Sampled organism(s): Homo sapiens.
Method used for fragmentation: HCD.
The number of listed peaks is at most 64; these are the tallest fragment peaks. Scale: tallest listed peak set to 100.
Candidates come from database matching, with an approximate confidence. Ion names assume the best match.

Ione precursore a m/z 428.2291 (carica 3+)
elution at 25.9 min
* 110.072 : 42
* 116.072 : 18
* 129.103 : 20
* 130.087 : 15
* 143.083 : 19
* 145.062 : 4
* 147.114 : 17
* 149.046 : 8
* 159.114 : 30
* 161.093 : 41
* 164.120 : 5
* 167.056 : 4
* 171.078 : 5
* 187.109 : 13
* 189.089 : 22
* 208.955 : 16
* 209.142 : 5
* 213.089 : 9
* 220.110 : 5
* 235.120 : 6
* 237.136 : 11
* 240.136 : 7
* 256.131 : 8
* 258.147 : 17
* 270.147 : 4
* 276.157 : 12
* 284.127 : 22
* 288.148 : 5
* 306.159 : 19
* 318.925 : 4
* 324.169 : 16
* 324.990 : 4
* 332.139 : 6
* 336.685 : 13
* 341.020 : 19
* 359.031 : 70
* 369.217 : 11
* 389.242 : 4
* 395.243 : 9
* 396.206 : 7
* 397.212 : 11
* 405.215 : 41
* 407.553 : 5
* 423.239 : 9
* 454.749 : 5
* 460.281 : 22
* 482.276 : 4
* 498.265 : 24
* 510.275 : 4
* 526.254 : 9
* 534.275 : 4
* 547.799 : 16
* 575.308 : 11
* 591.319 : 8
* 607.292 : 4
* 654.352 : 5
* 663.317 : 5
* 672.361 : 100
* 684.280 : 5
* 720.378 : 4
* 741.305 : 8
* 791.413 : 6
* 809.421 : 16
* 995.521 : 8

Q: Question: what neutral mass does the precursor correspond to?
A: It comes to 1281.665 Da, via (m/z − 1.00728) × 3.

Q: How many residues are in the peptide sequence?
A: The peptide has 12 residues.

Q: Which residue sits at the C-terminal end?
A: Lysine, i.e. K.

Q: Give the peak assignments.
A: 147.114 [y1], 276.157 [y2], 389.242 [y3], 460.281 [y4], 575.308 [y5], 672.361 [y6], 336.685 [y6(2+)], 809.421 [y7], 405.215 [y7(2+)], 454.749 [y8(2+)], 995.521 [y9], 498.265 [y9(2+)], 547.799 [y10(2+)], 591.319 [y11(2+)], 189.089 [b2], 129.103 [y1-18], 130.087 [y1-17], 258.147 [y2-18], 654.352 [y6-18], 791.413 [y7-18], 396.206 [y7-18(2+)], 171.078 [b2-18], 270.147 [b3-18], 161.093 [a2], 159.114 [int(SV-28)], 187.109 [int(SV)], 209.142 [int(VH-28)], 213.089 [int(PD)], 235.120 [int(HP)], 237.136 [int(VH)], 284.127 [int(PDA)], 306.159 [int(SVH-18)], 324.169 [int(SVH)], 397.212 [int(PDAI)], 423.239 [int(VSVH)], 526.254 [int(PDAIE)], 110.072 [immonium H]

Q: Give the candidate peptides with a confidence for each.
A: TSVSVHPDAIEK
Probability correct: 99%
Other contenders: none

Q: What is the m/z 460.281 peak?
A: That peak, m/z 460.281, is y4: the last 4 residues (AIEK), charge 1+.

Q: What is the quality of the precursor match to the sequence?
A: The error is +7.0 ppm, given a calculated m/z of 428.2261.

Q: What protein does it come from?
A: ELMO domain-containing protein 1 (ELMOD1, Q8N336), residues 68 to 79.